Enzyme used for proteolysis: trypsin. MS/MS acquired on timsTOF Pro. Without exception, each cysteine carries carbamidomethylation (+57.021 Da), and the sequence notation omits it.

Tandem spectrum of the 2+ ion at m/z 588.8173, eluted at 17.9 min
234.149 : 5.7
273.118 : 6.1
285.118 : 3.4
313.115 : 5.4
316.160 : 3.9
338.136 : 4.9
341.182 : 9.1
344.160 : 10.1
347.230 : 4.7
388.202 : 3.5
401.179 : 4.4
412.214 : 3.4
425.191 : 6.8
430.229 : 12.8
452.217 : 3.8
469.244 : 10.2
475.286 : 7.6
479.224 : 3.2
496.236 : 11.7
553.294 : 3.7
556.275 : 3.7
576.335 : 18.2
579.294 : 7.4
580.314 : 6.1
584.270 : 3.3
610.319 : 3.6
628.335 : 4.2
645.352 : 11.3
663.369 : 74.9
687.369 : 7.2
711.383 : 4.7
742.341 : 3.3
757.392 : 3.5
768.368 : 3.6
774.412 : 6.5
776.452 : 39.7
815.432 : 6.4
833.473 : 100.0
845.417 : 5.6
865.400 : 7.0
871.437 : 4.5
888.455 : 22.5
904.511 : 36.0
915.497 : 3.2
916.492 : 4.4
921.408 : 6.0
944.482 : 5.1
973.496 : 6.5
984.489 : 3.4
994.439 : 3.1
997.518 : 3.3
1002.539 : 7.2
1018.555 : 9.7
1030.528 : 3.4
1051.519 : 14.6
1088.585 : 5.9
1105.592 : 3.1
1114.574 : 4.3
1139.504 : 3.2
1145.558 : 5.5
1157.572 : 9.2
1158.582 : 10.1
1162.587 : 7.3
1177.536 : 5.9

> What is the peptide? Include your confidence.
ASNAGLSTQISK - firm, 99%

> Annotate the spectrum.
234.149: y2; 273.118: b3; 316.160: a4; 344.160: b4; 347.230: y3; 401.179: b5; 430.229: internal-LSTQ; 475.286: y4; 553.294: y11 2+; 576.335: y5; 584.270: b7-NH3; 645.352: y6-H2O; 663.369: y6; 776.452: y7; 833.473: y8; 904.511: y9; 1018.555: y10; 1030.528: b11; 1105.592: y11